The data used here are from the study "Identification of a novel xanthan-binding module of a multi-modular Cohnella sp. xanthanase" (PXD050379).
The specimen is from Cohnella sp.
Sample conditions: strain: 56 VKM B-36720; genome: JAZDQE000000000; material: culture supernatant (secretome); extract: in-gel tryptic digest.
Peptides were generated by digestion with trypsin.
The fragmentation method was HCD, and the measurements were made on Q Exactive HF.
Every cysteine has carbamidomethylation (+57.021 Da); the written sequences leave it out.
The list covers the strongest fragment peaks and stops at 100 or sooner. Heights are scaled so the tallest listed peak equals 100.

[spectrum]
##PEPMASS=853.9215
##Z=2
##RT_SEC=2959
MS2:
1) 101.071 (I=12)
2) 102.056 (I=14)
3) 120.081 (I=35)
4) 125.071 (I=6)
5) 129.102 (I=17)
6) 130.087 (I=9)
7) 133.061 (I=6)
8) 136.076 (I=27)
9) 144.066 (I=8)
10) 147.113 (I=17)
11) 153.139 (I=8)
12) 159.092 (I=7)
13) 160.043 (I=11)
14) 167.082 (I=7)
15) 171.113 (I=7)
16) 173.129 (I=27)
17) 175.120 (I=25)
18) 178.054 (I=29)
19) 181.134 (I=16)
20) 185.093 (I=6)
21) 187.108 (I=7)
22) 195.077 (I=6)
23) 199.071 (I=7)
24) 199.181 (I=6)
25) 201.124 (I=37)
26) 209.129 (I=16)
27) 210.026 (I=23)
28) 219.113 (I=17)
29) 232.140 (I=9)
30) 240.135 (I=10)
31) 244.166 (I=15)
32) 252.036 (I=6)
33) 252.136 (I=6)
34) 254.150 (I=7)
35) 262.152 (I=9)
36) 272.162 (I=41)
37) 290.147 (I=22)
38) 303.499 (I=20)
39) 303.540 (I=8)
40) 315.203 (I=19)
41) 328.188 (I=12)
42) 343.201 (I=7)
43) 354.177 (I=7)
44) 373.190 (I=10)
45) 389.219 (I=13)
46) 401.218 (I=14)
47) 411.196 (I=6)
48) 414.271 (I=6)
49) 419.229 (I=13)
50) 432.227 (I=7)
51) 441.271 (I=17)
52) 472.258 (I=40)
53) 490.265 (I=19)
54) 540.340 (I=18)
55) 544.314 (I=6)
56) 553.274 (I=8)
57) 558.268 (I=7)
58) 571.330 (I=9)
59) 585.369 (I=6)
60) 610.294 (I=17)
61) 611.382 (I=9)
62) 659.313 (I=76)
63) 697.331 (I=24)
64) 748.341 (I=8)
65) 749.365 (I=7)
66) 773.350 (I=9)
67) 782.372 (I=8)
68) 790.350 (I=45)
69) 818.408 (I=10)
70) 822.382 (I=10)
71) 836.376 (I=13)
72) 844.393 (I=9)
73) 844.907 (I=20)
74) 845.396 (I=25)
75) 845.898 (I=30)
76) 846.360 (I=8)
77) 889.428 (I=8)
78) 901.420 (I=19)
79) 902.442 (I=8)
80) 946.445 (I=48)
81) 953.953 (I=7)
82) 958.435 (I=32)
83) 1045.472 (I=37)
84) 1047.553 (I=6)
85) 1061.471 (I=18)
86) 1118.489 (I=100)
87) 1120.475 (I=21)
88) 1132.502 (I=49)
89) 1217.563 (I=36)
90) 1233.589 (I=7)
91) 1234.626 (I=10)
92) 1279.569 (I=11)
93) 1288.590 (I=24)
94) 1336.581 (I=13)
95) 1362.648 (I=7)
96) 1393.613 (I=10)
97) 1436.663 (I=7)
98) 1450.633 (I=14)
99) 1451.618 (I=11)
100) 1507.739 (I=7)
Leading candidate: TVAFAVGDGVMPSNEGR
Probability correct: 90%
Next best: none in contention
Theoretical neutral mass: 1705.8094 Da | Precursor error: +11.2 ppm | Matched intensity: 48% | Backbone bonds with an ion: 12 of 16 | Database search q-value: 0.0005 | Order taken from the database: T1-V2, P12-E15
What each peak is:
102.056  imm E
120.081  imm F
167.082  int. PS-H2O
171.113  int. VA
173.129  a2
175.120  y1
185.093  int. PS
201.124  b2
219.113  int. AF
232.140  y2
244.166  a3
254.150  b3-H2O
272.162  b3
389.219  int. VAFA
401.218  b4-H2O
419.229  b4
472.258  b5-H2O
490.265  b5
571.330  b6-H2O
659.313  y6
790.350  y7
818.408  b9
844.907  p-H2O++
845.396  p-NH3++
845.898  p-NH3++ M+1
889.428  y8
946.445  y9
1061.471  y10
1118.489  y11
1217.563  y12
1288.590  y13
Another precursor seems to contribute: GSLGGGFSSGGFSGGSFSR, 2+, precursor 854.39. Ions: y2 262.152, y5 553.274, y6 610.294, y7 697.331, y8 844.393, y9 901.420, y10 958.435, y11 1045.472, y12 1132.502, y13 1279.569, y15 1393.613, y16 1450.633